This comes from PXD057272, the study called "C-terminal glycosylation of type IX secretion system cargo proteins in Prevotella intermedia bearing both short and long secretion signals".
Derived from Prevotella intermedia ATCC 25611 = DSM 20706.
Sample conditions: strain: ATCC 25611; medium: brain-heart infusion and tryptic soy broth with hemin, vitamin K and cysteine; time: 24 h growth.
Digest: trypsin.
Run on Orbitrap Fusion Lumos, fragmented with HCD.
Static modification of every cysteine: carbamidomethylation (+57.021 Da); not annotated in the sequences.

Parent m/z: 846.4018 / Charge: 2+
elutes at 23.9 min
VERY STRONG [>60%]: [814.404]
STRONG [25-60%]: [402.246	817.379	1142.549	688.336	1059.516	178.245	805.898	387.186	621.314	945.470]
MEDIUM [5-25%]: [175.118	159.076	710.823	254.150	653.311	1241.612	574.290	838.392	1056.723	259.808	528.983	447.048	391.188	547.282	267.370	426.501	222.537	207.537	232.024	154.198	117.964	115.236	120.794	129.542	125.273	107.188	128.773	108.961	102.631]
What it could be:
1. GTIDVM[Oxidation]NKENGDNIR (secure, 99%)
Modifications: oxidation on M6
Theoretical neutral mass: 1690.7944 Da
Precursor mass error: -3.2 ppm
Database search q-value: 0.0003
Interpreted peaks:
814.404  precursor-64^2
402.246  y3
817.379  y7
1142.549  y10-64
688.336  y6
1059.516  y9
387.186  b4
621.314  y11-64^2
945.470  y8
175.118  y1
159.076  b2
710.823  y12^2
254.150  b3-18
653.311  y11^2
1241.612  y11-64
574.290  y5